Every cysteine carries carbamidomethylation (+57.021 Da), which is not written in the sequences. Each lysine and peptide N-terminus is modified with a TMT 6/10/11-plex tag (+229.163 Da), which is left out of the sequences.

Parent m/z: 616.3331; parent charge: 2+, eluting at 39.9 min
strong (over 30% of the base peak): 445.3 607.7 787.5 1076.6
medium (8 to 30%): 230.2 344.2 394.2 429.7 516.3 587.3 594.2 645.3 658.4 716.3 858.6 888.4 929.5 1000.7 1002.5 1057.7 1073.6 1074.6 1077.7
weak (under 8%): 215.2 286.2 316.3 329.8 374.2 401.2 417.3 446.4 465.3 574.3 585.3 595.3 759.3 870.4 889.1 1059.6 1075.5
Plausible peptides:
* NTAAAEAAAGR | very strong
Mods: only the fixed ones | Calculated mass: 1230.6520 Da | Mass error: -0.2 ppm | Bonds covered: 9 of 10 | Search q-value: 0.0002 | Protein: Actin-binding protein F (PAPYR_115, A0ABQ8UXR4) | Precursor neutral mass: 1230.652 Da
Identified fragments: y2-NH3 (215.2); y3-NH3 (286.2); a1 (316.3); b1 (344.2); y4 (374.2); y9++ (394.2); a2 (417.3); y5 or b2 (445.3); b3 (516.3); y6 (574.3); b4 (587.3); p-H2O++ (607.7); y7 (645.3); b5 (658.4); y8 (716.3); a6 (759.3); y9 or b6 (787.5); b7 (858.6); y10-H2O (870.4); y10 (888.4); b8 (929.5); b9 (1000.7); b10 (1057.7)

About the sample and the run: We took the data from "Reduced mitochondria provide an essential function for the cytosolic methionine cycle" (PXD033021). Sample species: Paratrimastix pyriformis. Conditions of this sample: material: cells; tmt channels: differential centrifugation subcellular fractions (LOPIT). Enzyme used for proteolysis: trypsin. The mass spectrometer used was Orbitrap Fusion, with CID as the fragmentation method. Fragment m/z values are accurate only to about 0.5.